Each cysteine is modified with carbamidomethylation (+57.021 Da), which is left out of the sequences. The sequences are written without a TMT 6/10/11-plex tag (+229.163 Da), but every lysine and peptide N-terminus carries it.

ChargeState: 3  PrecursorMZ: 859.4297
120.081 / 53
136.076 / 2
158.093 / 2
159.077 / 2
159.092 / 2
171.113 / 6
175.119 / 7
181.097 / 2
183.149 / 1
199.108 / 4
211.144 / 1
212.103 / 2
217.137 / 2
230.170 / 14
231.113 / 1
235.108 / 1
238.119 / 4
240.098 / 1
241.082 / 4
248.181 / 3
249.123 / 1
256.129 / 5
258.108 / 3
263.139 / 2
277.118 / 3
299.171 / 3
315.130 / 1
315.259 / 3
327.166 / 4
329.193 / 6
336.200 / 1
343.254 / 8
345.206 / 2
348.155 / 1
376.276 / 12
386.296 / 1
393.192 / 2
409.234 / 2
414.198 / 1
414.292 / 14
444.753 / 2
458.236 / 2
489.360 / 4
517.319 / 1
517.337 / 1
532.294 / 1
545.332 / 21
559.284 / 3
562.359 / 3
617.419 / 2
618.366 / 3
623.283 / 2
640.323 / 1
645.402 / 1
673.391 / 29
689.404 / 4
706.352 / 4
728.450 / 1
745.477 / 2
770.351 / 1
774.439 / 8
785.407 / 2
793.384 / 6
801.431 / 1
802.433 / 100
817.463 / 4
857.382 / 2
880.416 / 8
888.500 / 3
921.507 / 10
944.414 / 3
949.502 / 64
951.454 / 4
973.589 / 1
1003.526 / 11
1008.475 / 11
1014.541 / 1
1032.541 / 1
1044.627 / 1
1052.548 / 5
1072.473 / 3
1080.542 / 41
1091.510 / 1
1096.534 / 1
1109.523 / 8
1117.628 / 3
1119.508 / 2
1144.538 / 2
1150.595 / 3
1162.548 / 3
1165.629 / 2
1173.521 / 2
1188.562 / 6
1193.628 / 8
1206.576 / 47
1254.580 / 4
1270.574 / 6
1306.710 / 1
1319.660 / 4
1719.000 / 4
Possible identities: {"LAMQEFMILPTGASSFTEAM[+15.9949]R": 0.99}
PTMs: oxidation on M20
Formula: C110[13C]4H183N26[15N]O34S3
Monoisotopic mass: 2575.2687 Da
Matched intensity: 83%
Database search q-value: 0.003
Residues whose order the peaks leave open: G12-A13, T17-E18, A19-M20
Interpreted peaks:
imm. F: 120.081
y1-NH3: 158.093
int. TG: 159.077
int. PT-CO: 171.113
y1: 175.119
int. PT-H2O: 181.097
int. LP-CO: 183.149
int. PT: 199.108
int. LP: 211.144
intact tag: 230.170
int. FT-H2O: 231.113
int. SF: 235.108
int. PTG-H2O: 238.119
int. QE-H2O: 240.098
int. FT: 249.123
int. PTG: 256.129
int. QE: 258.108
int. EF: 277.118
a1: 315.259
int. PTGA: 327.166
y3-CH4SO: 329.193
b1: 343.254
a2: 386.296
y3: 393.192
int. PTGAS: 414.198
b2: 414.292
y4-CH4SO: 458.236
a3: 517.337
b3: 545.332
y5-CH4SO: 559.284
y5: 623.283
b4: 673.391
y6-CH4SO: 706.352
y6: 770.351
a5: 774.439
b5-NH3: 785.407
y7-CH4SO: 793.384
b5: 802.433
y7: 857.382
y8-CH4SO: 880.416
a6: 921.507
y8: 944.414
b6: 949.502
y9-CH4SO: 951.454
y10-CH4SO: 1008.475
a7: 1052.548
y10: 1072.473
b7: 1080.542
y11-CH4SO: 1109.523
a8: 1165.629
y11: 1173.521
b8: 1193.628
y12-CH4SO: 1206.576
y12: 1270.574
b9: 1306.710
y13-CH4SO: 1319.660

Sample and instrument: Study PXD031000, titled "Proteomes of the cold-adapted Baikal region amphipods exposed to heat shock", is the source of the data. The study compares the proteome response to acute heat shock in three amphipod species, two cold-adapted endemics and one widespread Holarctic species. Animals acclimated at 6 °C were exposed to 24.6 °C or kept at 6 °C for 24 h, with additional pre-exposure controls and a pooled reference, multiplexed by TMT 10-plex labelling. Sample details: organism: Eulimnogammarus verrucosus; material: whole body; mixed conditions: heat shock (24.6 °C, 24 h), control 6 °C before and after exposition, pooled reference. The proteins underwent trypsin digestion. The mass spectrometer was Q Exactive. Fragment m/z values are singly charged equivalents where a charge could be assigned, and as recorded otherwise.